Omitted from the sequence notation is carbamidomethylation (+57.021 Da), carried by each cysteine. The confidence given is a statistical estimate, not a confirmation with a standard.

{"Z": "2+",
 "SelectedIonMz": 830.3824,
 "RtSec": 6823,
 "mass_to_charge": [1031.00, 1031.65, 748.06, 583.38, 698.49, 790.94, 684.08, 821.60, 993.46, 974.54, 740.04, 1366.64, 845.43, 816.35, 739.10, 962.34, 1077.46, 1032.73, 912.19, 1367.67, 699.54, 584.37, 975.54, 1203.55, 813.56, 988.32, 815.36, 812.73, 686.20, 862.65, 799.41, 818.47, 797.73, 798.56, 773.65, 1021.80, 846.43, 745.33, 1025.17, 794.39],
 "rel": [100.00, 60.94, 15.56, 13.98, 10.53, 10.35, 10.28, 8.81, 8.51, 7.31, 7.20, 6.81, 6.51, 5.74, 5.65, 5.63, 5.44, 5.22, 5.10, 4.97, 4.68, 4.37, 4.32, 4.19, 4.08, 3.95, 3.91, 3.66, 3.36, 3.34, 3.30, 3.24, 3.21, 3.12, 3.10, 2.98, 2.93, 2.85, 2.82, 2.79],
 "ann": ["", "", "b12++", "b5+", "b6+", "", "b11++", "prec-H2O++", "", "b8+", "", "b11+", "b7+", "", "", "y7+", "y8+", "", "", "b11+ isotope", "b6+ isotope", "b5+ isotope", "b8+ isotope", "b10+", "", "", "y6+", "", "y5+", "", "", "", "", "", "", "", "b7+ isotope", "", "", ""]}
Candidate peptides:
- RVDLVDFEDNYQF [0.90]
Modified residues: none | Formula: C75H106N18O25 | Calculated mass: 1658.7577 Da | Mass error: -4.5 ppm | Intensity explained: 33% | Source protein: Ficolin-2 (FCN2, Q15485) | Order not shown by the fragments: R1-V5, D9-N10

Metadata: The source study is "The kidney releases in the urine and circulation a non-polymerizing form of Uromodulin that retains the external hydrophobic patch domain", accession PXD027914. Sample origin: Homo sapiens. Recorded for this sample: method: Orbitrap Fusion Lumos, chymotrypsin digest, CID. Protease used: chymotrypsin. Note that fragmentation was by CID. Fragment masses are of low resolution, good to about 0.5 m/z.